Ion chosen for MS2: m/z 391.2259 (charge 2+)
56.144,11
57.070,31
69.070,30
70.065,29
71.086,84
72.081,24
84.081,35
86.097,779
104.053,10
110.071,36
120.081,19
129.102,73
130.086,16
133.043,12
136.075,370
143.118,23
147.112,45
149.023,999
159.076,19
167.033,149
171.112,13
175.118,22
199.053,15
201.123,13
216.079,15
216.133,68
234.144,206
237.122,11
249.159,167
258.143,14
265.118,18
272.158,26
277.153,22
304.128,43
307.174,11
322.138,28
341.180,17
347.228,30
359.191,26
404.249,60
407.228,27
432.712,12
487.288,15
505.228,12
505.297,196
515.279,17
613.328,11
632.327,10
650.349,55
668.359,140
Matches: {"IYTGLSK": "very strong"}
Modified residues: none
Calculated mass: 780.4382 Da
Mass error: -1.2 ppm
Bonds covered: 6 of 6
Precursor neutral mass: 780.437 Da
Residues the ladder does not order: none
Fragment ions: 84.081 (imm(K-NH3)); 86.097 (imm(L/I)); 129.102 (y1-H2O+); 130.086 (y1-NH3+); 136.075 (imm(Y)); 143.118 (internal GL-CO); 147.112 (y1+); 159.076 (internal TG); 171.112 (internal GL); 201.123 (internal LS); 216.133 (y2-H2O+); 234.144 (y2+); 237.122 (internal YT-CO); 249.159 (a2+); 258.143 (internal GLS); 265.118 (internal YT); 272.158 (internal TGL); 277.153 (b2+); 304.128 (internal YTG-H2O); 322.138 (internal YTG); 347.228 (y3+); 359.191 (internal TGLS); 404.249 (y4+); 487.288 (y5-H2O+); 505.297 (y5+); 650.349 (y6-H2O+); 668.359 (y6+)

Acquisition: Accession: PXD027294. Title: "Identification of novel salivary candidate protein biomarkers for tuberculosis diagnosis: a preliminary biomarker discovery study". The sample derives from Homo sapiens. The sample: material: saliva. Digest: trypsin. Data were collected with HCD fragmentation on Q Exactive.